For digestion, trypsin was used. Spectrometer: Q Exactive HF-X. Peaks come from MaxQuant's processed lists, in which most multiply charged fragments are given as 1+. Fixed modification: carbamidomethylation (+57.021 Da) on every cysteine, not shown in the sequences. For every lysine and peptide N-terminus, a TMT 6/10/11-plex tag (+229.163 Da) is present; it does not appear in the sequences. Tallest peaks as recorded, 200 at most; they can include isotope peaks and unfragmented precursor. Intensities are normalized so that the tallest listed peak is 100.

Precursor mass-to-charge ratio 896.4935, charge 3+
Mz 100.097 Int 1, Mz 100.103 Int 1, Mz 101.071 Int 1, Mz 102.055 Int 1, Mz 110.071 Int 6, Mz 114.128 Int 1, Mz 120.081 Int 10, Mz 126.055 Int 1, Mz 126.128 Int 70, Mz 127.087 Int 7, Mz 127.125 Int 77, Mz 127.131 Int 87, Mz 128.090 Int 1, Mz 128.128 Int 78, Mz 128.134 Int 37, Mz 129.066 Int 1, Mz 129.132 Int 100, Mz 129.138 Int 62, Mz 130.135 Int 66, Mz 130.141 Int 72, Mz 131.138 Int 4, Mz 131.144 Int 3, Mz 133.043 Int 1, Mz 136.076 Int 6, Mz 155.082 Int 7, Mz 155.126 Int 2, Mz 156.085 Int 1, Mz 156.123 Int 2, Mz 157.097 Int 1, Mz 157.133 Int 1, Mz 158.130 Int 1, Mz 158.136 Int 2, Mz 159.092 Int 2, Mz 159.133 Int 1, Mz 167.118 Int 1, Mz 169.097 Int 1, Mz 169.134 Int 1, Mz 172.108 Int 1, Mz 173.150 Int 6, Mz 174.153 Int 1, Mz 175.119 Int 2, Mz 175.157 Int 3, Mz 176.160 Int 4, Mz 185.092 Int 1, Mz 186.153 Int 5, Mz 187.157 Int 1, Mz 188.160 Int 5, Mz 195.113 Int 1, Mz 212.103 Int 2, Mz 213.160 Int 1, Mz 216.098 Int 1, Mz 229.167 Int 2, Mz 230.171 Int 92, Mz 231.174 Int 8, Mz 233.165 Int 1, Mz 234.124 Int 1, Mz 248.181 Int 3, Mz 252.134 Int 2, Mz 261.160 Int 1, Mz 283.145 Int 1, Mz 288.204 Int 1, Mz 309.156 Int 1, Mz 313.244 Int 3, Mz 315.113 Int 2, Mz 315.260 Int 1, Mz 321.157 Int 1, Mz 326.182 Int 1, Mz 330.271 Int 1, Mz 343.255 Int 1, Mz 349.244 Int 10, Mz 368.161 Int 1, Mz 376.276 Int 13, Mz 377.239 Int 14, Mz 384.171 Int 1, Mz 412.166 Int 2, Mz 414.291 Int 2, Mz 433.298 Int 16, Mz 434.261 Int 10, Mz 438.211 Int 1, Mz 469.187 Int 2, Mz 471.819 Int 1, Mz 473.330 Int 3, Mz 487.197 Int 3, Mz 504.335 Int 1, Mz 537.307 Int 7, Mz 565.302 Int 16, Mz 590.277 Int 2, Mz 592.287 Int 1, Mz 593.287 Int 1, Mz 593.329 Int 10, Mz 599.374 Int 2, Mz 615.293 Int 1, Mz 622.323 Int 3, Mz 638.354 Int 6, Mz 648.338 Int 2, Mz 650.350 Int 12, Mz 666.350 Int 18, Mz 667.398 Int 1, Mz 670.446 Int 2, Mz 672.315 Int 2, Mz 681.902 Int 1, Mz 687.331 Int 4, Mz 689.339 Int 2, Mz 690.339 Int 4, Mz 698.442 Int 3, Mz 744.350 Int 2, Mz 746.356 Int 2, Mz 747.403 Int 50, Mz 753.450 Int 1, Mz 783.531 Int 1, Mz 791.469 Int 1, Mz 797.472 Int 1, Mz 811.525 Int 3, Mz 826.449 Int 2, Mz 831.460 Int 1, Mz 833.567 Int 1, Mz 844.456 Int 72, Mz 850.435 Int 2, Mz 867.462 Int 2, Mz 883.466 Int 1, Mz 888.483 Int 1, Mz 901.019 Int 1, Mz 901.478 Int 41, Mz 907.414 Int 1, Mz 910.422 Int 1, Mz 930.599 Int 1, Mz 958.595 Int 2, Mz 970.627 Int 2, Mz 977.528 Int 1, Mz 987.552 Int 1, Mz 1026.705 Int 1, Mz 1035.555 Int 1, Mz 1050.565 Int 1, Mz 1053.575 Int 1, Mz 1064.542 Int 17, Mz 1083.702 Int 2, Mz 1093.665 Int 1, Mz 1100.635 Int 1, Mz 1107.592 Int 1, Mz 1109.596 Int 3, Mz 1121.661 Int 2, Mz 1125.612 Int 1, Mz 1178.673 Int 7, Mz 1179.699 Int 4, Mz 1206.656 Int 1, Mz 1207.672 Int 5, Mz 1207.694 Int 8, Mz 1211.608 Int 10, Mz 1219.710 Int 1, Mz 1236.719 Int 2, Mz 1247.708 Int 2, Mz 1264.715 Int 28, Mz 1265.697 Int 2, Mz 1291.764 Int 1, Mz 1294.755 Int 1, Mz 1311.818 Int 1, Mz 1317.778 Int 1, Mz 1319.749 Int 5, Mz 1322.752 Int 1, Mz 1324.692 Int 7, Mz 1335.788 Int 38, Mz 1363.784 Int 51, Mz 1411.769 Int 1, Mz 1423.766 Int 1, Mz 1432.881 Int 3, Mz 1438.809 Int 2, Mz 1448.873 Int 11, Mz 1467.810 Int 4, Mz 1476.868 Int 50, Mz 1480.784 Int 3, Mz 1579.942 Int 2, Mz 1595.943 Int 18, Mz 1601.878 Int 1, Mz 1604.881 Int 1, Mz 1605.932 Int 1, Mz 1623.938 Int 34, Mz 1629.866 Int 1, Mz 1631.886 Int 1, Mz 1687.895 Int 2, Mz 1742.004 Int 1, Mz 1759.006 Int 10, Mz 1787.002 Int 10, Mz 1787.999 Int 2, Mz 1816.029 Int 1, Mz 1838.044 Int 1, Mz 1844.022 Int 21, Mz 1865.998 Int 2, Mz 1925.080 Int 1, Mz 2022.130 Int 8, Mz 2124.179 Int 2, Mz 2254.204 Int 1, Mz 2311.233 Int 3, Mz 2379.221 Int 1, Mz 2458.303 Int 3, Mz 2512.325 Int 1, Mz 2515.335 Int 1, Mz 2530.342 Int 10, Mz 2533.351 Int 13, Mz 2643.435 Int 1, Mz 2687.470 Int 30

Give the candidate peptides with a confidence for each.
FGMTPSKGVLFYGPPGCGK
Confidence: confident, 99%

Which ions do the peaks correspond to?
129.132 → reporter
230.171 → cleaved tag
127.131 → reporter
128.128 → reporter
127.125 → reporter
844.456 → y6
130.141 → reporter
126.128 → reporter
130.135 → reporter
129.138 → reporter
1363.784 → b9
747.403 → y5
1476.868 → b10
901.478 → y7
1335.788 → a9
128.134 → reporter
1623.938 → b11
2687.470 → precursor
1264.715 → b8
1844.022 → b13
666.350 → b4
1595.943 → a11
1064.542 → y8
565.302 → b3
433.298 → y2
377.239 → b1
376.276 → y1
650.350 → y4
1448.873 → a10
434.261 → b2
1211.608 → y9
1759.006 → a12
1787.002 → b12
349.244 → a1
593.329 → y3
120.081 → Imm-F
2022.130 → y15
231.174 → cleaved tag isotope
1207.694 → b7
155.082 → int. GP
127.087 → int. GP-CO
537.307 → a3
1324.692 → y10
136.076 → Imm-Y
638.354 → a4
1179.699 → a7
131.138 → reporter
811.525 → int. PSKGVL
131.144 → reporter
1480.784 → y12
698.442 → int. PSKGV
2311.233 → y18
1236.719 → a8
850.435 → b6
252.134 → int. GPP
469.187 → int. PPGCG
315.113 → int. PGC
599.374 → int. PSKG
648.338 → b4-H2O
1787.999 → b12 isotope
412.166 → int. PPGC
1838.044 → y13
195.113 → int. PP
233.165 → int. LF-CO
1605.932 → b11-H2O
261.160 → int. LF
1925.080 → y14
2254.204 → y17
1423.766 → y11
133.043 → Imm-C(cam)
309.156 → int. GPPG
368.161 → int. FYG
185.092 → int. PS
1053.575 → y16-NH3 2+
1816.029 → a13
167.118 → int. PP-CO
156.085 → int. GP isotope
128.090 → int. GP-CO isotope
157.097 → int. GV
213.160 → int. VL

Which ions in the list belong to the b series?
b1, b2, b3, b4, b6, b7, b8, b9, b10, b11, b12 and b13.

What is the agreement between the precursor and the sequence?
Since the calculated m/z is 896.4934, the error works out to +0.1 ppm.

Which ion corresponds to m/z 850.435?
m/z 850.435 is b6: the first 6 residues (FGMTPS), charge 1+.